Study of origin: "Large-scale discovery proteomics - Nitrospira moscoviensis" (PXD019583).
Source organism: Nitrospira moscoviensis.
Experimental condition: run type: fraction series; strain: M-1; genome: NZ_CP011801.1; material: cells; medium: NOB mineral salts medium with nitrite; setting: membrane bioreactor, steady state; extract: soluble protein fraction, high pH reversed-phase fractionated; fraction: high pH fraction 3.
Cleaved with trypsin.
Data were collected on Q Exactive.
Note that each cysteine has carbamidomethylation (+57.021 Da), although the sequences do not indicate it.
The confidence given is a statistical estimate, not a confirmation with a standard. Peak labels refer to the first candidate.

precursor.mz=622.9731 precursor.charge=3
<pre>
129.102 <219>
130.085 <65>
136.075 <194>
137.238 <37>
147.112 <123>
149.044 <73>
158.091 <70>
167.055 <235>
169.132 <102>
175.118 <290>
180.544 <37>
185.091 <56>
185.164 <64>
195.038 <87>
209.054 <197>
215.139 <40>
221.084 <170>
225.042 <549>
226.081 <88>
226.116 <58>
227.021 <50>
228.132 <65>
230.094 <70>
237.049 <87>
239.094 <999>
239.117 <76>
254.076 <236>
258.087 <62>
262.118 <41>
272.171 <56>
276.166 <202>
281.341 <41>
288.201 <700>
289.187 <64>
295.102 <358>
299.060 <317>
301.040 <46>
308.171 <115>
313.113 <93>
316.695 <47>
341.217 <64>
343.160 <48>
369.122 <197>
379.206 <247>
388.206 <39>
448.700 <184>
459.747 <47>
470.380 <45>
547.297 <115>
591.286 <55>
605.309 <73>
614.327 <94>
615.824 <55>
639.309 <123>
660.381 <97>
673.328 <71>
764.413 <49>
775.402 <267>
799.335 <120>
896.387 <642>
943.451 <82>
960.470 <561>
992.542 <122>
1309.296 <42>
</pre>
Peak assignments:
| m/z | ion |
|---|---|
| 175.118 | y1 +R |
| 639.309 | y5 |
| 799.335 | y6 +C |
| 896.387 | y7 +P |
| 448.700 | y7^2 |
| 308.171 | b3 +AVH |
| 379.206 | b4 +A |
| 547.297 | b6 +PA |
| 660.381 | b7 +I |
| 775.402 | b8 +D |
| 388.206 | b8^2 |
| 158.091 | y1-NH3 |
| 136.075 | imm(Y) |
Interpretation: AVHAPAIDPVPCYTAER (99%)
Modifications: only the fixed ones; Molecular formula: C82H127N23O25S; Cleavages seen: 9 of 16; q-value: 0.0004; Protein: Ferredoxin--NAD(+) reductase (NITMOv2_1384, A0A0K2GA10); Protein's organism: Nitrospira moscoviensis; Precursor neutral mass: 1865.897 Da; Residues the ladder does not order: A1-H3, P5-A6, P9-V10, Y13-E16